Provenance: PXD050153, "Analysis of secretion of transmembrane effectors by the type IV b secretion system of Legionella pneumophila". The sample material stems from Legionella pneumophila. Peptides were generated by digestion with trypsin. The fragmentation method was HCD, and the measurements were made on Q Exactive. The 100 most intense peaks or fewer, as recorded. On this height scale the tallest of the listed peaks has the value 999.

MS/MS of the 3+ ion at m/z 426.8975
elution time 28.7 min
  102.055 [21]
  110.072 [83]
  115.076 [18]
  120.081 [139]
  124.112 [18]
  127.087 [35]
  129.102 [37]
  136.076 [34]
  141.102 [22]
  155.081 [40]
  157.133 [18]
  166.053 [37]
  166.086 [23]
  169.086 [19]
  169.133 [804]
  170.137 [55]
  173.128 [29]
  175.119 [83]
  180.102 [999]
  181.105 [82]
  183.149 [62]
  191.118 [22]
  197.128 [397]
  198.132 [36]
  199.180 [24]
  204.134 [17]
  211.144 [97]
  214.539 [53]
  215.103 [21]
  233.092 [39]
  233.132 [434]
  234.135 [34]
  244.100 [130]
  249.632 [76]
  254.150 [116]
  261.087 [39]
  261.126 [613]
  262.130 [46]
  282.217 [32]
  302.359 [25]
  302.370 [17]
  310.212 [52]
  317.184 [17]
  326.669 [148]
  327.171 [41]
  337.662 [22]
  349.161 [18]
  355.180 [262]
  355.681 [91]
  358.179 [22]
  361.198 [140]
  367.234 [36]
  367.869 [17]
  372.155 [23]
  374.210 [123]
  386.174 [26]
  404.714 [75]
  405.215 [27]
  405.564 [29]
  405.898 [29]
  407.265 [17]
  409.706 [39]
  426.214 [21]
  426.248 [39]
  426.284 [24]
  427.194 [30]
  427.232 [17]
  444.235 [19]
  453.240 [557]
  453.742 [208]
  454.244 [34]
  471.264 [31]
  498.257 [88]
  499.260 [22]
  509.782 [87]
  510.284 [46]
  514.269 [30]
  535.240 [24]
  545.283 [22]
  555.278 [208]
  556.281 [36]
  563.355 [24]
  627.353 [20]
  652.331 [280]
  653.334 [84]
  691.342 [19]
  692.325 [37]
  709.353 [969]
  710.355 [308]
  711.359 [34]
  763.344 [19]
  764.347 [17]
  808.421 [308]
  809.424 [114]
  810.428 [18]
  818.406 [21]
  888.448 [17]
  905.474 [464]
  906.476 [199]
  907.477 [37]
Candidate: IM(ox)IPVGPGHWR - 99%
Modifications: oxidation on M2; Molecular formula: C59H91N17O13S; Theoretical neutral mass: 1277.6703 Da; Error: +0.3 ppm; Bonds covered: 9 of 10; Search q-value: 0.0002; Order not fixed by the main ion series: I1-M2
Marked peaks: 175.119 y1+; 361.198 y2+; 498.257 y3+; 249.632 y3++; 555.278 y4+; 652.331 y5+; 326.669 y5++; 709.353 y6+; 355.180 y6++; 808.421 y7+; 404.714 y7++; 905.474 y8+; 453.240 y8++; 509.782 y9++; 261.126 b2+; 374.210 b3+; 471.264 b4+; 627.353 b6+; 692.325 y6-NH3+; 888.448 y8-NH3+; 197.128 b2-CH4SO+; 310.212 b3-CH4SO+; 407.265 b4-CH4SO+; 563.355 b6-CH4SO+; 233.132 a2+; 405.564 prec-CH4SO+++; 127.087 internal GP-CO; 155.081 internal GP; 183.149 internal IP-CO; 211.144 internal IP; 254.150 internal PVG; 349.161 internal GPGH; 358.179 internal M(ox)IP; 367.234 internal IPVG; 545.283 internal PVGPGH; 110.072 Imm-H; 198.132 b2-CH4SO+ M+1; 234.135 a2+ M+1; 262.130 b2+ M+1; 327.171 y5++ M+1; 355.681 y6++ M+1; 405.215 y7++ M+1; 405.898 prec-CH4SO+++ M+1; 453.742 y8++ M+1; 454.244 y8++ M+2; 499.260 y3+ M+1; 510.284 y9++ M+1; 556.281 y4+ M+1; 653.334 y5+ M+1; 710.355 y6+ M+1; 711.359 y6+ M+2; 809.424 y7+ M+1; 810.428 y7+ M+2; 906.476 y8+ M+1; 907.477 y8+ M+2